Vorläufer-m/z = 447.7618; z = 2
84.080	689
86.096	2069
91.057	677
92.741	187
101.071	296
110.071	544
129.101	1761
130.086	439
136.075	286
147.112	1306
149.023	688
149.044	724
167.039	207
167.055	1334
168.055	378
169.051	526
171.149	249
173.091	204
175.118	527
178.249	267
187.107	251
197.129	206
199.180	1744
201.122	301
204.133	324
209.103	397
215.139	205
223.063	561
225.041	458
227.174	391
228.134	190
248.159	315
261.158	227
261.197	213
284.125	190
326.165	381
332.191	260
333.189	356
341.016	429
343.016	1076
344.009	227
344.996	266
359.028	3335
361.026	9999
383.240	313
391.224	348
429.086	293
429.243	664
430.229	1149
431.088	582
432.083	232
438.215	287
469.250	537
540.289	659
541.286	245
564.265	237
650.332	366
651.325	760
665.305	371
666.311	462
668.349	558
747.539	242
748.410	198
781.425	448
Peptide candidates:
#1 LLQAHANK - 99%
Mods: none; Elemental formula: C39H67N13O11; Intensity explained: 31%; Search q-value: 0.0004; Order not fixed by the main ion series: none
Annotated peaks:
mz,ion
84.080,imm K-NH3
86.096,imm L/I
101.071,imm Q
110.071,imm H
129.101,y1-H2O
130.086,y1-NH3
147.112,y1
199.180,a2
227.174,b2
261.158,y2
326.165,y6-NH3 2+
332.191,y3
391.224,y7 2+
469.250,y4
540.289,y5
651.325,y6-NH3
668.349,y6
748.410,b7
781.425,y7

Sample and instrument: The sample: organism: Saccharomyces cerevisiae. Enzyme used for proteolysis: trypsin. MS/MS fragmentation: HCD.